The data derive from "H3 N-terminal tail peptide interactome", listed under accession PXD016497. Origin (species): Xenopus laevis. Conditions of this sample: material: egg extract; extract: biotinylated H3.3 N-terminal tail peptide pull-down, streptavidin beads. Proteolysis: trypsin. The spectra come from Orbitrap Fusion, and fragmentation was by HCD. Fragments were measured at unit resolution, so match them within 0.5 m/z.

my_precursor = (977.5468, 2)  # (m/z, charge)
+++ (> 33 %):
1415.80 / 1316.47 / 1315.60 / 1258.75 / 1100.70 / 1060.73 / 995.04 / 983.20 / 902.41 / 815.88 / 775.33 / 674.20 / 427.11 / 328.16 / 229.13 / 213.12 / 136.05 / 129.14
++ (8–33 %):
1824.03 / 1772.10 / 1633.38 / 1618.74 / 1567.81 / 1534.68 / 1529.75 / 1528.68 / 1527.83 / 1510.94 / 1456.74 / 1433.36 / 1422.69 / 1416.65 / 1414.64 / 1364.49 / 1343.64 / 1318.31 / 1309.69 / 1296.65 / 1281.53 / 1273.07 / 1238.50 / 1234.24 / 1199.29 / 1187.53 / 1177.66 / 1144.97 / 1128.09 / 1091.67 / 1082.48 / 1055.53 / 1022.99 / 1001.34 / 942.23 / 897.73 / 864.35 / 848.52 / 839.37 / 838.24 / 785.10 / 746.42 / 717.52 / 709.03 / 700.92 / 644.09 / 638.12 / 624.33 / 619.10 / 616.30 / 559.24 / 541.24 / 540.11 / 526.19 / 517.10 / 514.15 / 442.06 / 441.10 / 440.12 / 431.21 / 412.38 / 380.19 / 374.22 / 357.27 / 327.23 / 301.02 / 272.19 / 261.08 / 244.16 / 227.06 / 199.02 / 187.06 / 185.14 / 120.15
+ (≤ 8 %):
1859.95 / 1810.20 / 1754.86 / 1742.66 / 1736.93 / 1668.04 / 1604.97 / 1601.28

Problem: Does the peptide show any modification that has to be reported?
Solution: No reportable modification.

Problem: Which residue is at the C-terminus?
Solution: Lysine, symbol K.

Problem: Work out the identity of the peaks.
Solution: b(3) = 328.16, y(14) = 1315.60, b(4) = 427.11, y(9) = 902.41, y(14) M+1 = 1316.47, y(7) = 674.20, y(13) = 1258.75, y(12) = 1187.53, y(2) = 261.08, a(2) = 187.06, y(3) = 374.22, y(15) = 1414.64, y(16) = 1527.83, y(10) = 1001.34, y(16) M+1 = 1528.68

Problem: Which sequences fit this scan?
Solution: VDLVIVGAEGVVESGGVINK, probability 0.98

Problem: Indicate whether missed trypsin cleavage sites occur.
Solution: No site was missed.

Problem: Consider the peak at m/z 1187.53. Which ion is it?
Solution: The identity of the m/z 1187.53 peak is y(12): the last 12 residues (EGVVESGGVINK), charge 1+.

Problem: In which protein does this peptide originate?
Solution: Translation initiation factor eIF2B subunit alpha (eif2b1.L, Q6NUG3), residues 190 to 209 (other genes whose proteins hold it: 1).